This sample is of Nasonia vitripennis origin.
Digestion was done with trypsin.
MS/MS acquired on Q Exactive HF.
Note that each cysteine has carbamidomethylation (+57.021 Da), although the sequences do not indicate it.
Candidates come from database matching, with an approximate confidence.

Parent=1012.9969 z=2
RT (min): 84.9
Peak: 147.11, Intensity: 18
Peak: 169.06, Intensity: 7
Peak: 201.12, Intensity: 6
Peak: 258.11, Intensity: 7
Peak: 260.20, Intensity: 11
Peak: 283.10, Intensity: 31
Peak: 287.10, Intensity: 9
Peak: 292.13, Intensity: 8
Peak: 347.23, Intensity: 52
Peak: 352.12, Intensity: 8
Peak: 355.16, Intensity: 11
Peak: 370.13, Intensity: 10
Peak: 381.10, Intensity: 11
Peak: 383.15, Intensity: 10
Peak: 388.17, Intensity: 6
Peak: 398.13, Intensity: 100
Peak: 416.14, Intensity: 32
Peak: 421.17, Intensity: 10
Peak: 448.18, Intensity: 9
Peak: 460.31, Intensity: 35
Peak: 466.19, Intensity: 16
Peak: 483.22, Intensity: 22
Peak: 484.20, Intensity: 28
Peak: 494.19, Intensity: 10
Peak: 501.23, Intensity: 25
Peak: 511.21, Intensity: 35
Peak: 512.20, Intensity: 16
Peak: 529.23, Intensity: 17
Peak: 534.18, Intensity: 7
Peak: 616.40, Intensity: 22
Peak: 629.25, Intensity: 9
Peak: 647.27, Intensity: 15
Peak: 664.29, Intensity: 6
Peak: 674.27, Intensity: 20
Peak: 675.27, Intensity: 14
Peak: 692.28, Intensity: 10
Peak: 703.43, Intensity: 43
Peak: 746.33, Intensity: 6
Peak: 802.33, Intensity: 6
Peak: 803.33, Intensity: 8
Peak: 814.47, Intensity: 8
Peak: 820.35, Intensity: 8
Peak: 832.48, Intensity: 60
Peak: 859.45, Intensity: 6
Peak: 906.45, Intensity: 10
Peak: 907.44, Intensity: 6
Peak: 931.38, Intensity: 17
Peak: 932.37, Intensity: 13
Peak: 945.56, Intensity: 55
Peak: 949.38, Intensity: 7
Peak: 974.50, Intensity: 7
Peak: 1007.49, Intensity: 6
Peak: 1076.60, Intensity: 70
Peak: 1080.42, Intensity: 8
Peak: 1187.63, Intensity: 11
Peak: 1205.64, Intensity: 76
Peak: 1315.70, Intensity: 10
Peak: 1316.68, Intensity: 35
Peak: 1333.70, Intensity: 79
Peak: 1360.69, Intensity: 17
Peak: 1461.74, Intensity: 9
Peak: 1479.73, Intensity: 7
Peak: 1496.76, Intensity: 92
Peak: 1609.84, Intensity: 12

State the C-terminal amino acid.
The residue is lysine (K).

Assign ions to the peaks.
- 147.11: y1
- 260.20: y2
- 347.23: y3
- 460.31: y4
- 616.40: y6
- 703.43: y7
- 832.48: y8
- 945.56: y9
- 1076.60: y10
- 1205.64: y11
- 1333.70: y12
- 1496.76: y13
- 1609.84: y14
- 416.14: b4
- 529.23: b5
- 692.28: b6
- 820.35: b7
- 1080.42: b9
- 814.47: y8-H2O
- 1187.63: y11-H2O
- 1315.70: y12-H2O
- 1316.68: y12-NH3
- 1479.73: y13-NH3
- 169.06: b2-H2O
- 283.10: b3-H2O
- 398.13: b4-H2O
- 511.21: b5-H2O
- 512.20: b5-NH3
- 674.27: b6-H2O
- 675.27: b6-NH3
- 802.33: b7-H2O
- 803.33: b7-NH3
- 931.38: b8-H2O
- 932.37: b8-NH3
- 501.23: a5
- 664.29: a6
- 201.12: int IS
- 258.11: int QE
- 287.10: int GND
- 292.13: int YQ
- 421.17: int YQE

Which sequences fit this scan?
EGNDLYQEMIESGVISLK [99%]

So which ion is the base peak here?
The signal at m/z 398.13 corresponds to b4-H2O, namely the first 4 residues (EGND), charge 1+ after loss of water.

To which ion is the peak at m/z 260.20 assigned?
m/z 260.20: y2, the last 2 residues (LK), charge 1+.

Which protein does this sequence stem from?
ATP synthase subunit beta (A0A7M6UFJ1), residues 233 to 250.